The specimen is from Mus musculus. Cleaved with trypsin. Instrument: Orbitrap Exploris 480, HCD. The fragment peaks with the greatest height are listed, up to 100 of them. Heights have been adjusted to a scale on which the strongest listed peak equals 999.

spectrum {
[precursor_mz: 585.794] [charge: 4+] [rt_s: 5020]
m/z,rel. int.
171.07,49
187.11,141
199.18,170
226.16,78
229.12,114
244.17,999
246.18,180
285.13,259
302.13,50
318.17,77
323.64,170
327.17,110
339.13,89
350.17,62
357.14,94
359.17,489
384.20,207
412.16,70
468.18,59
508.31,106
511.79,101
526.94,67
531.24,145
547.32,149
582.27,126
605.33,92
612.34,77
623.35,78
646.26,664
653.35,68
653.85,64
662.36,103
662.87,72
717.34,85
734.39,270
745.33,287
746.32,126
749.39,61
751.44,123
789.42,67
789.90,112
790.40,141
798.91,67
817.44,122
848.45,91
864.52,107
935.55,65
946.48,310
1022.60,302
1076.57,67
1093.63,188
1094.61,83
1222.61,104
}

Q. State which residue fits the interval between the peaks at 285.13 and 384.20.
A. They sit 99.07 apart, and that matches valine (V) (residue mass 99.07).

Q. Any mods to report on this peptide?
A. Yes, the peptide carries oxidation on M4.

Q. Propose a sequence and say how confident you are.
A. FHVM[Oxidation]DVQGSTEASAIKDYVVK (99%)

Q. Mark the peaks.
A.
246.18  y2
508.31  y4
623.35  y5
751.44  y6
864.52  y7
935.55  y8
1022.60  y9
511.79  y9 2+
1093.63  y10
547.32  y10 2+
662.36  y12 2+
734.39  y14 2+
285.13  b2
384.20  b3
531.24  b4
646.26  b5
323.64  b5 2+
745.33  b6
605.33  y5-H2O
653.35  y12-H2O 2+
653.85  y12-NH3 2+
789.42  y15-H2O 2+
789.90  y15-NH3 2+
582.27  b5-CH4SO
717.34  a6
790.40  y15-NH3 2+ isotope

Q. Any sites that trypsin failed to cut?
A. Number missed: 1, directly after K16.

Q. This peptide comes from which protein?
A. Protein disulfide-isomerase A4 (Pdia4, P08003), residues 364 to 384.

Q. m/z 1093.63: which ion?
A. The ion at m/z 1093.63 is y10, corresponding to the last 10 residues (ASAIKDYVVK), charge 1+.

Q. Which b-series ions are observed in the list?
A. b2, b3, b4, b5 and b6.